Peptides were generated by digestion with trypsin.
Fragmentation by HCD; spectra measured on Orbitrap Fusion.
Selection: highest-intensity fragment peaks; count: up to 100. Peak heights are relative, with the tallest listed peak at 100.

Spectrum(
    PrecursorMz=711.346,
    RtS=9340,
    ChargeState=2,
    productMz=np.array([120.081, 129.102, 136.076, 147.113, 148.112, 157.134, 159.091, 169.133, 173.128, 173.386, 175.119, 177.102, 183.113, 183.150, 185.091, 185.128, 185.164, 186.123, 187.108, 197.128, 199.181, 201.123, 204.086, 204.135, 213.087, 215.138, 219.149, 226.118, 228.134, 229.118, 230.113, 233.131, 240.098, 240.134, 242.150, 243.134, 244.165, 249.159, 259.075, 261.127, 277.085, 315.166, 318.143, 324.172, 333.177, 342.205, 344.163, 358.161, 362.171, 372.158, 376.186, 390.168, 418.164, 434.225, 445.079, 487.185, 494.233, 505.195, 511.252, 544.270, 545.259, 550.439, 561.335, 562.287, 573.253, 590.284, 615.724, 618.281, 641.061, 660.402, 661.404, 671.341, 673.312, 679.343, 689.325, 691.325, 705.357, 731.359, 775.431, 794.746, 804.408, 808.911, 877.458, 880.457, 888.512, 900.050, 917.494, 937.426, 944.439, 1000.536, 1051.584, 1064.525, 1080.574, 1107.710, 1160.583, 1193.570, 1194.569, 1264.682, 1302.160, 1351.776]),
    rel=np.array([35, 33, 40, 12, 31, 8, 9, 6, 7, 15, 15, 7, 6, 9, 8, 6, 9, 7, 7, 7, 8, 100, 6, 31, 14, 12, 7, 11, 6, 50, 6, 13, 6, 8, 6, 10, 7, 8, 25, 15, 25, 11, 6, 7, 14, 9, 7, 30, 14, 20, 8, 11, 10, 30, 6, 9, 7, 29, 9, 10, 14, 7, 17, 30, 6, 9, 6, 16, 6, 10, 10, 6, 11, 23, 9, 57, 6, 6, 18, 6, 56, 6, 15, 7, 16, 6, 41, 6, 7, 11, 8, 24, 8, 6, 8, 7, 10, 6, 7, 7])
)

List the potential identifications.
- DLEM[+15.9949]LLEQTEGK (near certain, 99%)

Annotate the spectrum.
| m/z | ion |
|---|---|
| 129.102 | y1-H2O |
| 147.113 | y1 |
| 186.123 | y2-H2O |
| 187.108 | y2-NH3 |
| 201.123 | a2 |
| 204.135 | y2 |
| 215.138 | internal LE-CO |
| 229.118 | b2 |
| 230.113 | internal QT |
| 233.131 | internal M[+15.9949]L-CO |
| 243.134 | internal LE |
| 259.075 | internal EM[+15.9949]-H2O |
| 261.127 | internal M[+15.9949]L |
| 277.085 | internal EM[+15.9949] |
| 315.166 | y3-H2O |
| 333.177 | y3 |
| 358.161 | b3 |
| 372.158 | internal LEM[+15.9949]-H2O |
| 390.168 | internal LEM[+15.9949] |
| 434.225 | y4 |
| 487.185 | b4-H2O |
| 505.195 | b4 |
| 544.270 | y5-H2O |
| 545.259 | y5-NH3 |
| 562.287 | y5 |
| 590.284 | a5 |
| 618.281 | b5 |
| 673.312 | y6-H2O |
| 679.343 | precursor-CH4SO(2+) |
| 691.325 | y6 |
| 731.359 | b6 |
| 804.408 | y7 |
| 917.494 | y8 |
| 1000.536 | y9-CH4SO |
| 1064.525 | y9 |
| 1193.570 | y10 |
| 1194.569 | y10 iso1 |

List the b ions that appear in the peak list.
b2, b3, b4, b5 and b6.

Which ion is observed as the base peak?
m/z 201.123, ion a2, the first 2 residues (DL), charge 1+, minus CO.